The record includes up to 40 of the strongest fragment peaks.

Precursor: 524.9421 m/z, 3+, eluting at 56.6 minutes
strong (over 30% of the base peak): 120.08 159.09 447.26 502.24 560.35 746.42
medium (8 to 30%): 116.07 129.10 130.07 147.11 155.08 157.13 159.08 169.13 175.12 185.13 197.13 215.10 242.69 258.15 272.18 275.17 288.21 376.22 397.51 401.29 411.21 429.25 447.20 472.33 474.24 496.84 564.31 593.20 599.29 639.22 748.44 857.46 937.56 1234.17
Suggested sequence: IAEMGPVQ[Deamidated]WLATQK (90%); IAEMGPVQWLATQK with an M+1 precursor (10%)
Deamidation and a 13C precursor both add about 1 Da.
Mods: deamidation on Q8; Monoisotopic mass: 1571.8018 Da; Mass error: +1.7 ppm; Intensity explained: 67%; Protein match: Interleukin-17 receptor B (IL17RB, Q9NRM6); Position in protein: 373-386; Taxon: Homo sapiens; Precursor neutral mass: 1571.804 Da
What each peak is for the leading candidate:
147.11  y1
275.17  y2
376.22  y3
447.26  y4
560.35  y5
746.42  y6
185.13  b2
502.24  b5
599.29  b6
129.10  y1-H2O
258.15  y2-NH3
429.25  y4-H2O
857.46  y7-H2O
157.13  a2
474.24  a5
155.08  int(GP)
169.13  int(PV-CO)
197.13  int(PV)
159.09  imm W

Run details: Sample source (organism): Homo sapiens. Proteolysis: trypsin. The peptide ions were fragmented by HCD.